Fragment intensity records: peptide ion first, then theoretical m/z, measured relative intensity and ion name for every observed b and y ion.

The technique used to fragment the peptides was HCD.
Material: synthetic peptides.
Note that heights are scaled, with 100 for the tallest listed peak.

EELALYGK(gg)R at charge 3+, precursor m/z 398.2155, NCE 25
474.278|100.0 = y3 / 637.342|81.0 = y4 /
319.174|45.0 = y4^2 / 375.716|26.0 = y5^2 /
417.257|21.0 = y2 / 443.214|14.0 = b4 /
750.426|14.0 = y5 / 259.092|10.0 = b2 /
411.235|10.0 = y6^2 / 209.132|9.0 = y2^2 /
372.177|9.0 = b3 / 237.643|7.0 = y3^2 /
175.119|6.0 = y1 / 821.463|6.0 = y6 /
467.777|5.0 = y7^2 / 556.298|5.0 = b5

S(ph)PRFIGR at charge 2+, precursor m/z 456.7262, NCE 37
373.227|100.0 = y6^2 / 492.293|32.0 = y4 /
175.119|13.0 = y1 / 345.224|8.0 = y3 /
232.140|7.0 = y2 / 324.701|3.0 = y5^2

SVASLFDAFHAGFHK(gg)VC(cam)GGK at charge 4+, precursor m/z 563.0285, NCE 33
896.423|100.0 = y15^2 / 822.889|75.0 = y14^2 /
187.108|56.0 = b2 / 261.156|42.0 = y3 /
765.375|41.0 = y13^2 / 656.322|40.0 = y11^2 /
147.113|36.0 = y1 / 597.951|34.0 = y15^3 /
729.857|22.0 = y12^2 / 952.965|22.0 = y16^2 /
421.186|19.0 = y4 / 1103.542|16.0 = y9 /
258.145|15.0 = b3 / 762.393|15.0 = y6 /
520.255|14.0 = y5 / 635.646|13.0 = y16^3 /
1174.579|12.0 = y10 / 664.656|11.0 = y17^3 /
450.229|10.0 = y7^2 / 688.335|10.0 = y18^3 /
721.358|10.0 = y19^3 / 899.452|10.0 = y7 /
204.134|8.0 = y2 / 552.274|8.0 = y9^2 /
587.793|8.0 = y10^2 / 682.660|7.0 = b18^3 /
131.081|6.0 = y3^2

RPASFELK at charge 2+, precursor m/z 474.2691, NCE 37
688.341|100.0 = b6 / 147.113|58.0 = y1 /
559.299|37.0 = b5 / 260.197|31.0 = y2 /
412.230|17.0 = b4 / 801.425|9.0 = b7 /
254.161|3.0 = b2 / 325.198|3.0 = b3 /
791.430|3.0 = y7 / 344.674|2.0 = b6^2 /
389.239|1.0 = y3 / 396.219|1.0 = y7^2 /
623.340|1.0 = y5 / 694.377|1.0 = y6

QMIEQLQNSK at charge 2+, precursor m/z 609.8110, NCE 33
846.432|100.0 = y7 / 589.330|85.4 = y5 /
348.188|82.7 = y3 / 959.516|76.0 = y8 /
476.246|66.7 = y4 / 260.106|62.6 = b2 /
717.389|60.0 = y6 / 234.145|49.3 = y2 /
147.113|40.0 = y1 / 373.190|25.3 = b3 /
502.233|9.3 = b4 / 1090.556|9.3 = y9 /
480.261|4.0 = y8^2 / 359.198|2.7 = y6^2 /
423.719|2.7 = y7^2 / 630.292|2.7 = b5 /
743.376|2.7 = b6

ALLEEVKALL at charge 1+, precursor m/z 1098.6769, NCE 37
185.128|100.0 = b2 / 298.213|83.0 = b3 /
427.255|56.0 = b4 / 556.298|52.0 = b5 /
854.498|49.0 = b8 / 444.318|32.0 = y4 /
245.186|10.0 = y2 / 783.461|8.0 = b7 /
655.366|7.0 = b6

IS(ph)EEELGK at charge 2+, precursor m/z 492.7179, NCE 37
204.134|100.0 = y2 / 317.218|86.0 = y3 /
575.304|36.0 = y5 / 446.261|35.0 = y4 /
147.113|26.0 = y1 / 704.346|11.0 = y6 /
871.344|7.0 = y7 / 281.090|5.0 = b2

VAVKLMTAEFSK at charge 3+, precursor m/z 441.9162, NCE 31
527.784|100.0 = y9^2 / 926.465|98.0 = y8 /
171.113|84.0 = b2 / 813.381|79.0 = y7 /
612.836|61.0 = y11^2 / 682.341|59.0 = y6 /
147.113|55.0 = y1 / 381.213|55.0 = y3 /
234.145|52.0 = y2 / 581.293|51.0 = y5 /
510.256|37.0 = y4 / 577.318|27.0 = y10^2 /
1054.560|19.0 = y9 / 270.181|17.0 = b3 /
511.360|11.0 = b5 / 642.401|6.0 = b6 /
398.276|5.0 = b4 / 743.448|4.0 = b7

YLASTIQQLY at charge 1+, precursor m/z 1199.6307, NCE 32
277.155|100.0 = b2 / 348.192|84.0 = b3 /
536.271|41.0 = b5 / 905.473|33.0 = b8 /
649.356|29.0 = b6 / 777.414|28.0 = b7 /
295.165|26.0 = y2 / 182.081|21.0 = y1 /
435.224|15.0 = b4 / 551.282|15.0 = y4 /
1018.557|14.0 = b9 / 423.224|10.0 = y3

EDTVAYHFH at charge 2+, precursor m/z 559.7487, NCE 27
674.305|100.0 = y5 / 603.267|38.0 = y4 /
440.204|29.0 = y3 / 346.124|25.0 = b3 /
245.077|23.0 = b2 / 303.145|22.0 = y2 /
773.373|21.0 = y6 / 156.077|17.0 = y1 /
437.714|17.0 = y7^2 / 874.421|17.0 = y7 /
387.190|14.0 = y6^2 / 495.227|9.0 = y8^2